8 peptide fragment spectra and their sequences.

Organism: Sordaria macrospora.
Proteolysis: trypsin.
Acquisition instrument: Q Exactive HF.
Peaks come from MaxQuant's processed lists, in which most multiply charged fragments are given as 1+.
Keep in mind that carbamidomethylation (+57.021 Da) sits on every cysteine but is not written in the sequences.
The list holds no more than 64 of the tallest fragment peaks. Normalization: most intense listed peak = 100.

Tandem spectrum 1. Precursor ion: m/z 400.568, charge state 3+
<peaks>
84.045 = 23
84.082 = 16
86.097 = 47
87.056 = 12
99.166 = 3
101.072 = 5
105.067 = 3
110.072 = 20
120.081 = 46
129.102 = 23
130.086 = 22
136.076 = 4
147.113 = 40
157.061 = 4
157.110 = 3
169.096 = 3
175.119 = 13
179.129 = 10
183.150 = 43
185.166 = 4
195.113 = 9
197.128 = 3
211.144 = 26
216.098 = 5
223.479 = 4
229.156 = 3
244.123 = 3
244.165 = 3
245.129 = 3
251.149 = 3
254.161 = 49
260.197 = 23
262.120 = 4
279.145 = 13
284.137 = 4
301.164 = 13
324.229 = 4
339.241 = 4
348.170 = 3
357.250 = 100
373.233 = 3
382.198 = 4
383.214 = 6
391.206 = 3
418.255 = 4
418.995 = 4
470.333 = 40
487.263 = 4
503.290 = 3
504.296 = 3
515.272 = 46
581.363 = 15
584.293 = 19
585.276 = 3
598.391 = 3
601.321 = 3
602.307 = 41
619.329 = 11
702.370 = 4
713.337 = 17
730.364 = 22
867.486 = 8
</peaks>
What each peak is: 357.250 is y3, 254.161 is b2, 86.097 is Imm-L/I, 120.081 is Imm-F, 515.272 is b4, 183.150 is int(LP-CO), 602.307 is b5, 470.333 is y4, 147.113 is y1, 211.144 is int(LP), 129.102 is y1-H2O, 84.045 is Imm-Q-NH3, 260.197 is y2, 730.364 is b6, 130.086 is y1-NH3, 584.293 is b5-H2O, 713.337 is b6-NH3, 84.082 is Imm-K-NH3, 581.363 is y5-NH3, 87.056 is Imm-N, 179.129 is y3^2, 101.072 is Imm-Q, 216.098 is int(SQ), 262.120 is int(FN), 339.241 is y3-H2O, 702.370 is a6, 324.229 is int(LPL), 585.276 is b5-NH3, 373.233 is a3, 245.129 is int(PF), 598.391 is y5
Best hit: RPFNSQLPLK (99%)
Chemical formula: C55H90N16O14
Theoretical neutral mass: 1198.6822 Da
Matched intensity: 81%
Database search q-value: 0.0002
Organism: Sordaria macrospora
Precursor neutral mass: 1198.682 Da
Residues whose order the peaks leave open: R1-P2, F3-N4

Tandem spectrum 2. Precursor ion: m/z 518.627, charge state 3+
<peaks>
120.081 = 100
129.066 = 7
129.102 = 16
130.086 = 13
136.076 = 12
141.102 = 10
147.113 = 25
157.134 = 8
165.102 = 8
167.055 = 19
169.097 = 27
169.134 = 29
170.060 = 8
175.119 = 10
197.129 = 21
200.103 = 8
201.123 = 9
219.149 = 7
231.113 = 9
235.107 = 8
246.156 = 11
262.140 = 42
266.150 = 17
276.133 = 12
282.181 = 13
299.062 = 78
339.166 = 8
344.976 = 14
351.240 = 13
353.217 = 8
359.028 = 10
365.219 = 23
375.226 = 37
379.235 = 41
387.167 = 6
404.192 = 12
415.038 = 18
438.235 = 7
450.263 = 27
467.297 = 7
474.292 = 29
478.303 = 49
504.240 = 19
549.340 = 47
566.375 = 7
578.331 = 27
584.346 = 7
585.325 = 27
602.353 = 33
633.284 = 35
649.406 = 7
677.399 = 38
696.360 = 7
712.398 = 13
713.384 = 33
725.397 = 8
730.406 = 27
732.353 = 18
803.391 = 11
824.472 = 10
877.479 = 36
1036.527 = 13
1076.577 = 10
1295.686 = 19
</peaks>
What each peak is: 120.081 is Imm-F, 478.303 is b5, 549.340 is b6, 262.140 is y2, 379.235 is int(PPAI), 677.399 is b7, 375.226 is y3, 877.479 is y7, 713.384 is y6-NH3, 602.353 is y5, 169.134 is a2, 474.292 is y4, 578.331 is int(PPAIAQ), 585.325 is y5-NH3, 730.406 is y6, 169.097 is int(PA), 147.113 is y1, 365.219 is b4, 197.129 is b2, 266.150 is int(PPA), 129.102 is y1-H2O, 282.181 is int(PAI), 130.086 is y1-NH3, 712.398 is y6-H2O, 276.133 is int(QF), 404.192 is int(QFQ), 141.102 is int(PA-CO), 1076.577 is y9, 824.472 is b8, 200.103 is int(AQ), 353.217 is int(PAIA), 649.406 is a7, 584.346 is y5-H2O
Best hit: VPPAIAQFQQVLDK (99%)
Chemical formula: C72H116N18O20
Theoretical neutral mass: 1552.8613 Da
Matched intensity: 66%
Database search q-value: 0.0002
Organism: Sordaria macrospora
Precursor neutral mass: 1552.859 Da
Residues whose order the peaks leave open: V1-P2, P3-A4

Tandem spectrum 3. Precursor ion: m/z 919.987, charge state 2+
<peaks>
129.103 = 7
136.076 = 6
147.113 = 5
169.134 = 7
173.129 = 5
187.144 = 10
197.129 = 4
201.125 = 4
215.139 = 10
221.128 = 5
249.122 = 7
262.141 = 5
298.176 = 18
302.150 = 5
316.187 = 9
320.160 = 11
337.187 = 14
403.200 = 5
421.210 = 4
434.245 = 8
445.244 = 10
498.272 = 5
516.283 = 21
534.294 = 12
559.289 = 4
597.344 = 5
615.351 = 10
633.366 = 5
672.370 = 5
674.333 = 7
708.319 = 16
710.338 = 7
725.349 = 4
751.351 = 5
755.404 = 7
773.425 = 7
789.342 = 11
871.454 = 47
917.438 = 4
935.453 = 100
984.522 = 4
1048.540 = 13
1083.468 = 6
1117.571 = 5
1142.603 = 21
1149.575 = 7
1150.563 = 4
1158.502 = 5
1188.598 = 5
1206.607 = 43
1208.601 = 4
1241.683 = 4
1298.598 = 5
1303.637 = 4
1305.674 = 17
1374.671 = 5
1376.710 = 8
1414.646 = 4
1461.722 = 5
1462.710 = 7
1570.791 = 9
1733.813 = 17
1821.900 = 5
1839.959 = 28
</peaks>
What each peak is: 935.453 is y9, 871.454 is y9-CH4SO, 1206.607 is y12, 1142.603 is y12-CH4SO, 516.283 is b5-H2O, 298.176 is b3-H2O, 1305.674 is y13, 1048.540 is y10, 534.294 is b5, 320.160 is int(TFA), 215.139 is b2, 615.351 is b6-H2O, 187.144 is a2, 445.244 is b4-H2O, 316.187 is b3, 1376.710 is y14, 129.103 is y1-H2O, 1149.575 is y11, 773.425 is b8-H2O, 249.122 is int(TF), 710.338 is y6, 633.366 is b6, 672.370 is b7-H2O, 262.141 is y2, 1188.598 is y12-H2O, 147.113 is y1, 173.129 is int(TV-CO), 221.128 is int(TF-CO), 302.150 is int(TFA-H2O), 1241.683 is y13-CH4SO, 201.125 is int(TV), 197.129 is b2-H2O, 917.438 is y9-H2O
Best hit: TLTFAVGTIPGATM[Oxidation]TVDK (90%)
Chemical formula: C81H135N19O27S
Theoretical neutral mass: 1837.9496 Da
Matched intensity: 67%
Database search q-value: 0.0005
Organism: Sordaria macrospora
Precursor neutral mass: 1837.959 Da
Residues whose order the peaks leave open: T1-L2, P10-A12, T13-V16

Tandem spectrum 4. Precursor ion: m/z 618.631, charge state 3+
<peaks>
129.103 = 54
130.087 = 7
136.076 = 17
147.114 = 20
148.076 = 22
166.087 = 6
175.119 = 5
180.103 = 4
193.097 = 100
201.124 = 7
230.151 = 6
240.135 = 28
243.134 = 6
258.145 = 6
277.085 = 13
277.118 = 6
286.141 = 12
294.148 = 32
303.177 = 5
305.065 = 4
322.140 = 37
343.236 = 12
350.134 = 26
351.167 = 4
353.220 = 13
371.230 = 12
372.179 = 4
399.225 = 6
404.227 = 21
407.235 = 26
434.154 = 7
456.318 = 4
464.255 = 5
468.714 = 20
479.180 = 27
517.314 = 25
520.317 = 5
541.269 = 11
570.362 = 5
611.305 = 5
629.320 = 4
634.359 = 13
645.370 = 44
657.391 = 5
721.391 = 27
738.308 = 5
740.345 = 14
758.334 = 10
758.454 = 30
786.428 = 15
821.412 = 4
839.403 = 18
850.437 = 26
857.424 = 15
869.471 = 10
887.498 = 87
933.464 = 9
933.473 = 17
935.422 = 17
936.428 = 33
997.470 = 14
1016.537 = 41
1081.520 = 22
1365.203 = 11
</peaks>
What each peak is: 129.103 is y1-H2O, 294.148 is y2, 240.135 is b2-H2O, 721.391 is y6, 407.235 is y3, 850.437 is y7, 147.114 is y1, 933.473 is y8-CH4SO, 857.424 is b7, 997.470 is y8, 740.345 is b6-H2O, 353.220 is b3-H2O, 634.359 is y5, 371.230 is b3, 343.236 is a3, 130.087 is y1-NH3, 230.151 is a2, 258.145 is b2, 277.118 is y2-NH3, 611.305 is b5-H2O, 570.362 is y5-CH4SO, 657.391 is y6-CH4SO, 520.317 is y4, 456.318 is y4-CH4SO, 372.179 is int(IEE), 629.320 is b5
Best hit: EKIEEEVM[Oxidation]ESNILM[Oxidation]K (99%)
Chemical formula: C77H132N18O30S2
Theoretical neutral mass: 1852.8798 Da
Matched intensity: 34%
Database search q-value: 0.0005
Organism: Sordaria macrospora
Precursor neutral mass: 1852.871 Da
Residues whose order the peaks leave open: E1-K2, E6-V7

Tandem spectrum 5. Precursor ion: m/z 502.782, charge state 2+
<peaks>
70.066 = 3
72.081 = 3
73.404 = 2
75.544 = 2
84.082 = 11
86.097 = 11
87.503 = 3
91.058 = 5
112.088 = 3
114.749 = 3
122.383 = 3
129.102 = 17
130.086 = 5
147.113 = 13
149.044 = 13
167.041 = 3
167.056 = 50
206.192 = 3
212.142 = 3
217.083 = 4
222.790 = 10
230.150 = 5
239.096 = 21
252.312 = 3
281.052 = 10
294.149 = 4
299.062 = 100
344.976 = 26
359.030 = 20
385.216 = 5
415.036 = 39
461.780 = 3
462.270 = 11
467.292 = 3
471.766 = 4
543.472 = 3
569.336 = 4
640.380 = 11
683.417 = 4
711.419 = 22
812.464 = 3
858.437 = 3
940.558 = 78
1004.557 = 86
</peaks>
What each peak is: 1004.557 is p, 711.419 is b7, 129.102 is y1-H2O, 147.113 is y1, 86.097 is Imm-L/I, 84.082 is Imm-K-NH3, 640.380 is b6, 230.150 is y2-CH4SO, 130.086 is y1-NH3, 385.216 is b3, 683.417 is a7, 569.336 is b5, 294.149 is y2, 112.088 is Imm-R-NH3, 858.437 is b8
Best hit: RLDIAAAM[Oxidation]K (90%)
Chemical formula: C42H77N13O13S
Theoretical neutral mass: 1003.5485 Da
Matched intensity: 32%
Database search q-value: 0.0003
Organism: Sordaria macrospora
Precursor neutral mass: 1003.549 Da
Residues whose order the peaks leave open: R1-D3, I4-A5

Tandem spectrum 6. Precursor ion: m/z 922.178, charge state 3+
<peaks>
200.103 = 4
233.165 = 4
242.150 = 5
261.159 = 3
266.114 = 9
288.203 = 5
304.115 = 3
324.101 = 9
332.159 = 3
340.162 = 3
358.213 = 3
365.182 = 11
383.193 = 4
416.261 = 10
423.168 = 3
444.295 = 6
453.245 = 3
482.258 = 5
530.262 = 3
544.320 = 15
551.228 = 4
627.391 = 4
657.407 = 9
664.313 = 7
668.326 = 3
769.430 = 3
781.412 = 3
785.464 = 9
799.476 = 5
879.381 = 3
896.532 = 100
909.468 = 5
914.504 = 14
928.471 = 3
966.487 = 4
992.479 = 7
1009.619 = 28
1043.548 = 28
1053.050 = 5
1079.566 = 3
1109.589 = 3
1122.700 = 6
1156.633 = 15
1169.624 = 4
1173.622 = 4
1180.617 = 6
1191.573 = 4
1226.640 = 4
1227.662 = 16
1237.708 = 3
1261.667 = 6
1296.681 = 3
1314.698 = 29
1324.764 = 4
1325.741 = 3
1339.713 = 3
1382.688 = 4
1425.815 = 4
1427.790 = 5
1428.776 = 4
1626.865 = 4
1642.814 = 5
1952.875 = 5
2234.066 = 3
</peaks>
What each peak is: 896.532 is y8, 1009.619 is y9, 1122.700 is y10, 444.295 is y4, 799.476 is y7, 1642.814 is b16, 482.258 is int(PVGLD), 1324.764 is y12, 1169.624 is b11, 1226.640 is b12, 1425.815 is y13, 627.391 is b6, 233.165 is a2, 1339.713 is b13, 1237.708 is y11, 304.115 is int(TSD), 928.471 is b9, 340.162 is int(PNQ), 781.412 is b8-H2O, 358.213 is b3, 261.159 is b2, 453.245 is int(LPNQ)
Best hit: LFPVGLDGELQGLTSDILPNQIAVVR (99%)
Chemical formula: C125H206N32O38
Theoretical neutral mass: 2763.5171 Da
Matched intensity: 41%
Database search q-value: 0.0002
Organism: Sordaria macrospora
Precursor neutral mass: 2763.512 Da
Residues whose order the peaks leave open: L1-F2, V4-L6, D7-E9, L10-Q11, N20-I22, A23-R26

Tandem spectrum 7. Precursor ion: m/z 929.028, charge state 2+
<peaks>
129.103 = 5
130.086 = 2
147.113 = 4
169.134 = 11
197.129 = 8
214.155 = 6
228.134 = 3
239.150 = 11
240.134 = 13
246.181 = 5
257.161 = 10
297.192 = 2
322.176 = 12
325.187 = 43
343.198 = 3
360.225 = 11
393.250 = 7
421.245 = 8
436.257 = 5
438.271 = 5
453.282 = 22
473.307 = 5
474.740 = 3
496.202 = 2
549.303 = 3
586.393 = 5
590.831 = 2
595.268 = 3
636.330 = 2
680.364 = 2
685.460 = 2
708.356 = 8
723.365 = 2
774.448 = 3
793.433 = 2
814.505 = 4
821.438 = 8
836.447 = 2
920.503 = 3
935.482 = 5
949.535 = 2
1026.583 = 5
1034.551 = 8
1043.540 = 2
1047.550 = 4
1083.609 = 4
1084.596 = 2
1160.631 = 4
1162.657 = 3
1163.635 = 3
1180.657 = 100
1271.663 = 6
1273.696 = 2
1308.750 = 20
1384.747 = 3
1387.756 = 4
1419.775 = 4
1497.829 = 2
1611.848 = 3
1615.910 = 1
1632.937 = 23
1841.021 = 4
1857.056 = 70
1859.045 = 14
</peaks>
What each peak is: 1180.657 is y11, 1857.056 is p, 325.187 is int(PVQ), 1632.937 is y15, 453.282 is int(PVQK), 1308.750 is y12, 322.176 is b3, 360.225 is y3, 257.161 is int(QK), 421.245 is b4, 197.129 is a2, 393.250 is a4, 1271.663 is b12, 246.181 is y2, 586.393 is y5, 473.307 is y4, 438.271 is int(IPVQ), 129.103 is y1-H2O, 1026.583 is y9, 1419.775 is y13-NH3, 147.113 is y1, 814.505 is y7, 1083.609 is y10, 1163.635 is y11-NH3, 343.198 is y3-NH3, 1162.657 is y11-H2O, 549.303 is b5, 774.448 is b7, 595.268 is int(PGPDEV), 1384.747 is b13, 228.134 is int(VQ), 590.831 is y11^2, 130.086 is y1-NH3, 685.460 is y6, 636.330 is b12^2, 1497.829 is b14, 496.202 is int(PGPDE), 1615.910 is y15-NH3
Best hit: [Gln->pyro-Glu]-QIPVQKPGPDEVLINVK (99%)
Chemical formula: C85H141N21O25
Theoretical neutral mass: 1856.0407 Da
Matched intensity: 76%
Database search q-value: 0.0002
Organism: Sordaria macrospora
Precursor neutral mass: 1856.041 Da
Residues whose order the peaks leave open: Q1-I2, P9-D10

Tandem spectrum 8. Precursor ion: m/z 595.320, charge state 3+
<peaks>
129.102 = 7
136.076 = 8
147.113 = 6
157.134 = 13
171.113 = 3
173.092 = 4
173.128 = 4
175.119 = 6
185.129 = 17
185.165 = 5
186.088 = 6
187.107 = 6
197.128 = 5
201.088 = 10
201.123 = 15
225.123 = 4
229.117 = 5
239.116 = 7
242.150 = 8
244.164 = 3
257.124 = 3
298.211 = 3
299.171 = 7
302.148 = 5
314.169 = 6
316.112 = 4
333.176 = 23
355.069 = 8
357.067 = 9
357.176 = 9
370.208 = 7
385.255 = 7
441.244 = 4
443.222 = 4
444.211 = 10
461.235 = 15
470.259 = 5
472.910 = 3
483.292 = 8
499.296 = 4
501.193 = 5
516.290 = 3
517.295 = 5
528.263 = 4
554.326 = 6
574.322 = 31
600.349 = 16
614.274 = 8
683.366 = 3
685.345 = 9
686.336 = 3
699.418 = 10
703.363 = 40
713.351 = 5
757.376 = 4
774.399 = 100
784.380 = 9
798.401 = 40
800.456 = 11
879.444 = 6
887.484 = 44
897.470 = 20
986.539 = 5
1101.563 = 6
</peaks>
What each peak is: 774.399 is y7, 887.484 is y8, 703.363 is y6, 798.401 is b8, 574.322 is y5, 333.176 is y3, 897.470 is b9, 185.129 is b2, 461.235 is y4, 157.134 is a2, 201.088 is int(AE), 444.211 is y4-NH3, 685.345 is y6-H2O, 242.150 is int(LQ), 483.292 is b5, 370.208 is int(ALGQ), 129.102 is y1-H2O, 299.171 is int(LGQ), 554.326 is b6, 147.113 is y1, 314.169 is int(LAE), 1101.563 is y10, 186.088 is int(GQ), 986.539 is y9, 443.222 is y4-H2O, 316.112 is int(AED), 173.092 is int(AE-CO), 757.376 is y7-NH3, 257.124 is int(GQA), 686.336 is y6-NH3, 683.366 is b7, 298.211 is b3, 171.113 is int(LG)
Best hit: IALGQAEDVLAELQGEK (99%)
Chemical formula: C77H130N20O28
Theoretical neutral mass: 1782.9363 Da
Matched intensity: 70%
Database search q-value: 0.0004
Organism: Sordaria macrospora
Precursor neutral mass: 1782.938 Da
Residues whose order the peaks leave open: I1-A2, G4-Q5, G15-E16